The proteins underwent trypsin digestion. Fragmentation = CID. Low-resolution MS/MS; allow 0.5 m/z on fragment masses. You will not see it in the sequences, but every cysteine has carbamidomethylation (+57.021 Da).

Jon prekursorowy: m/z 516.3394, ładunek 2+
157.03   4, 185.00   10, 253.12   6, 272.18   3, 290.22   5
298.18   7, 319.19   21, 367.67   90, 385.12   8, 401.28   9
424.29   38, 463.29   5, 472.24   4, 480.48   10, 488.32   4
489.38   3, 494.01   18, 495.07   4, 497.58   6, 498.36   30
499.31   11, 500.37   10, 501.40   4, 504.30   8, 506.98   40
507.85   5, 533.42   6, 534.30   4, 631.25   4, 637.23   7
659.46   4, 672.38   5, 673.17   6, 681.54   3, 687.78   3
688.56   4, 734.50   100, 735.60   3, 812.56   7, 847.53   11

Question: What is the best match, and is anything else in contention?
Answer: ALLPHVLLR
Match confidence: very high
Runners-up: n/a

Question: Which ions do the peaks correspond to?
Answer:
mz,ion
185.00,b2
298.18,b3
319.19,y5²⁺
367.67,y6²⁺
401.28,y3
424.29,y7²⁺
500.37,y4
501.40,y4 isotope
504.30,a5
506.98,precursor-H2O²⁺
631.25,b6
734.50,y6
735.60,y6 isotope
847.53,y7

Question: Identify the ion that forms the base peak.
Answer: That peak, m/z 734.50, is y6: the last 6 residues (PHVLLR), charge 1+.